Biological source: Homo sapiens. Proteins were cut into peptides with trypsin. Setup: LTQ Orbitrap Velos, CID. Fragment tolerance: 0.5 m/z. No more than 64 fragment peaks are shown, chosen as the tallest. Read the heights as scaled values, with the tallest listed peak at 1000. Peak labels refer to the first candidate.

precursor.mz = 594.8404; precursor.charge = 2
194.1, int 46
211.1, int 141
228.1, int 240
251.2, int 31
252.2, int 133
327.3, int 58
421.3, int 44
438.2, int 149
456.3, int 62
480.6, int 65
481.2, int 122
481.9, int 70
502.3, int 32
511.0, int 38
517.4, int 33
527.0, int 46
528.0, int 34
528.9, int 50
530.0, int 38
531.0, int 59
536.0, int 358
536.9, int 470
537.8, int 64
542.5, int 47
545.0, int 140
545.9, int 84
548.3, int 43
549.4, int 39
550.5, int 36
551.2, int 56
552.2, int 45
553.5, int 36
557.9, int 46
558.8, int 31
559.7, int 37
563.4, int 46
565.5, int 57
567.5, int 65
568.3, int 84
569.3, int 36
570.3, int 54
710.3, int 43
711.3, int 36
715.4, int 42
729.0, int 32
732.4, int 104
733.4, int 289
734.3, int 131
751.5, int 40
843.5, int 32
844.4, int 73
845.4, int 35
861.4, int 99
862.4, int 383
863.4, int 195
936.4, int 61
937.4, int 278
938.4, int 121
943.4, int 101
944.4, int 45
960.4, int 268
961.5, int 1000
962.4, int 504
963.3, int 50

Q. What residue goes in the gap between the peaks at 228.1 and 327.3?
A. The observed gap, 99.2, agrees with the residue mass of valine (V), 99.1.

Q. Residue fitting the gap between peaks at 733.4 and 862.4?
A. It works out to 129.0, which fits glutamate (E) (residue mass 129.0).

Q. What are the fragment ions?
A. 252.2 -> y2+, 570.3 -> y5+, 733.4 -> y6+, 862.4 -> y7+, 961.5 -> y8+, 481.2 -> y8++, 228.1 -> b2+, 327.3 -> b3+, 456.3 -> b4+, 751.5 -> b6+, 937.4 -> b8+, 715.4 -> y6-H2O+, 844.4 -> y7-H2O+, 943.4 -> y8-H2O+, 211.1 -> b2-NH3+, 438.2 -> y4+ or b4-H2O+, 863.4 -> y7+ 13C, 938.4 -> b8+ 13C, 962.4 -> y8+ 13C

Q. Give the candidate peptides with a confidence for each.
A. VQVEYK[+4.0251]GETK[+4.0251]
Estimated probability: 99%

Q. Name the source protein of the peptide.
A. Heat shock-related 70 kDa protein 2 (HSPA2, P54652), residues 104 to 113; the same sequence is also encoded elsewhere (other genes: 1).

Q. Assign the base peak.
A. The peak at m/z 961.5 is y8+: the last 8 residues (VEYKGETK), charge 1+.

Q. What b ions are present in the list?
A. b2, b3, b4, b6 and b8.